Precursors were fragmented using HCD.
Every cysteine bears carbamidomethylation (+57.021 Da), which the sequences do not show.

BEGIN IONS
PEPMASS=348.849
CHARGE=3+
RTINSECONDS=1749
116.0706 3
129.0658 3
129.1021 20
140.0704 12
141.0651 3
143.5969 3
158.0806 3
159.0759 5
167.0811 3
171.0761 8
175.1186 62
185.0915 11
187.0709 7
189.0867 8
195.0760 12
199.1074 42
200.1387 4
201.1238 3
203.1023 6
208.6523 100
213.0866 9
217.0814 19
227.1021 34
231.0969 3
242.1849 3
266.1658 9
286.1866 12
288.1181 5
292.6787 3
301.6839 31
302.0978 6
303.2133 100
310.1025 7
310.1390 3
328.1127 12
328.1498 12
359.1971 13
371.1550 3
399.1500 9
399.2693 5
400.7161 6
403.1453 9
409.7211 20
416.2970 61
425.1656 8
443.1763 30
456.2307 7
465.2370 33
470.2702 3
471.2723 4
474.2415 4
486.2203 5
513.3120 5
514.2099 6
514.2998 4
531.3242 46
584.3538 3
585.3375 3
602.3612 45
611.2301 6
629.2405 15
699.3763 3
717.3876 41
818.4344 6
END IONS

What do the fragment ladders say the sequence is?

For the precursor at m/z 348.849 in charge state 3+, the neutral mass is 1043.525 Da.

The y ions, taken from the C-terminus, build up from water plus a proton (19.018):
y1 175.1186: +156.1008 = R
y2 303.2133: +128.0947 = K
y3 416.2970: +113.0837 = L/I
y4 531.3242: +115.0272 = D
y5 602.3612: +71.0370 = A
y6 717.3876: +115.0264 = D
y7 818.4344: +101.0468 = T
Beyond the last y ion, up to the whole peptide (MH+): 226.10 = possibly E + P

Series: b; read from: N-terminus; start: a proton (1.007):
b2 227.1021: +226.0948 = possibly E + P
b3 328.1498: +101.0477 = T
b4 443.1763: +115.0265 = D
b5 514.2099: +71.0336 = A
b6 629.2405: +115.0306 = D
Step from the last b ion to MH+ less water: 397.28 = a gap, not read here

That gives <226.0948>TDADLKR; these steps do not settle the rest. L is written for L/I.

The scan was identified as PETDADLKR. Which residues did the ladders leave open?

PE weighs 226.095, for the gap of 226.0948.
Calculated mass 1043.525 Da; observed 1043.525 Da.

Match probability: 99%
Identified fragments:
* 143.5969 = y2-NH3 2+
* 159.0759 = int. DA-CO
* 175.1186 = y1
* 187.0709 = int. DA
* 189.0867 = int. TD-CO
* 199.1074 = a2
* 200.1387 = y3-NH3 2+
* 203.1023 = int. ET-CO
* 208.6523 = y3 2+
* 213.0866 = int. ET-H2O
* 217.0814 = int. TD
* 227.1021 = b2
* 231.0969 = int. ET
* 242.1849 = int. LK
* 266.1658 = y4 2+
* 286.1866 = y2-NH3
* 288.1181 = int. TDA
* 292.6787 = y5-H2O 2+
* 301.6839 = y5 2+
* 302.0978 = int. DAD
* 303.2133 = y2
* 310.1390 = b3-H2O
* 328.1498 = b3
* 359.1971 = y6 2+
* 399.2693 = y3-NH3
* 400.7161 = y7-H2O 2+
* 403.1453 = int. TDAD
* 409.7211 = y7 2+
* 416.2970 = y3
* 425.1656 = b4-H2O
* 443.1763 = b4
* 465.2370 = y8-H2O 2+
* 474.2415 = y8 2+
* 486.2203 = a5
* 513.3120 = y4-H2O
* 514.2099 = b5
* 514.2998 = y4-NH3
* 531.3242 = y4
* 584.3538 = y5-H2O
* 585.3375 = y5-NH3
* 602.3612 = y5
* 611.2301 = b6-H2O
* 629.2405 = b6
* 699.3763 = y6-H2O
* 717.3876 = y6
* 818.4344 = y7